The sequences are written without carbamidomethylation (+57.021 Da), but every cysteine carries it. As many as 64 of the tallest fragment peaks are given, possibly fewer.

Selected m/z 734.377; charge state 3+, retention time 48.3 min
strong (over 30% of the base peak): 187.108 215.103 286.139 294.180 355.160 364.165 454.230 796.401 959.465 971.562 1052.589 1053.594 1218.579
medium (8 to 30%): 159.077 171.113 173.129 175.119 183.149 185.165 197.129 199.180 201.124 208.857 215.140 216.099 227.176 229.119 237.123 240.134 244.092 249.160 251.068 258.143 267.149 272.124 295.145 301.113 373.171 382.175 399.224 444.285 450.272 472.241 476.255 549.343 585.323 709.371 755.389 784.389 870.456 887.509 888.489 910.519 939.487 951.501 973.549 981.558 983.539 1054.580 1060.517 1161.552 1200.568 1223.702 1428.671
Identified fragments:
  187.108 a2
  796.401 y7
  959.465 y8
  215.103 b2
  355.160 b4-H2O
  294.180 y2
  454.230 b5-H2O
  1218.579 y11
  286.139 GID internal
  1060.517 y9
  450.272 y4
  201.124 TV internal
  240.134 VGT-H2O internal
  709.371 y6
  1200.568 y11-H2O
  373.171 b4
  399.224 IGID internal
  171.113 IG internal
  272.124 b3
  258.143 VGT internal
  197.129 y3++
  549.343 y5
  173.129 TV-CO internal
  472.241 b5
  1428.671 y13-H2O
  229.119 ID internal
  585.323 b6
  870.456 b9
  159.077 GT internal
  983.539 b10
  1161.552 y10
Assignment: DVGTVIGIDLGTTYSCVGVFK, probability 0.99
Calculated mass: 2200.1086 Da
Neutral mass: 2200.109 Da

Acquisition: organism=Pocillopora acuta. Pools of 10 larvae extracted with TFA and neutralised with Tris, reduced (TCEP), alkylated (chloroacetamide), trypsin-digested and C18-desalted. NanoLC on CSH C18 with a 45 min gradient, Q Exactive HF, positive ESI, Top20 DDA. Cleavage enzyme: trypsin. These are HCD spectra acquired on Q Exactive HF.